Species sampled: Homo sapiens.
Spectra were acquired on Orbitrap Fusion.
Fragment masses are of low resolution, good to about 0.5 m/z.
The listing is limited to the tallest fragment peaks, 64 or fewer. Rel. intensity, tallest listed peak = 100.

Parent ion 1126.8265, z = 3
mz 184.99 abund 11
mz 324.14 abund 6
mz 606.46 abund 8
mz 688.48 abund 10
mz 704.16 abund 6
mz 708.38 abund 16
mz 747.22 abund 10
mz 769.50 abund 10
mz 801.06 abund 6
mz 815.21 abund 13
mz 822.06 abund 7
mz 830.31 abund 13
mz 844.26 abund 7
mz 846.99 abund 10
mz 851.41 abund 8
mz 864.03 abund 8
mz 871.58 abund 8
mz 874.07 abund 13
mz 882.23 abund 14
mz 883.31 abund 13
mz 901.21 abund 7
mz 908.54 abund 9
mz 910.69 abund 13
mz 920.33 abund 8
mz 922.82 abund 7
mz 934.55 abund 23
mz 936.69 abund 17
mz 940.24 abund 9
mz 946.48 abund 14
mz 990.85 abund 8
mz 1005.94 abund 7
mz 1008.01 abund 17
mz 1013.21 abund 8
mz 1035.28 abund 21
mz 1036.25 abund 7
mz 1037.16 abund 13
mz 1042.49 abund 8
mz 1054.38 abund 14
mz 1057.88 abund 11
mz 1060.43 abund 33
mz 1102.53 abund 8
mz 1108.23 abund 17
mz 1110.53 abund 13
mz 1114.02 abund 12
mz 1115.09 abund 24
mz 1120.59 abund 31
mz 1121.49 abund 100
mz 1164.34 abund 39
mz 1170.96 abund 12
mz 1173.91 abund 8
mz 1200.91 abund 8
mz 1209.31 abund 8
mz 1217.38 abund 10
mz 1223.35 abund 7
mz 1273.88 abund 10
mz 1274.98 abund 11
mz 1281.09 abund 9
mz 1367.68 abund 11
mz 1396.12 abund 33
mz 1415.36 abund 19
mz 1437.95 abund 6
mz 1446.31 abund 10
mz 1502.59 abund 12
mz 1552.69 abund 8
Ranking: unknown
Observed mass: 3377.458 Da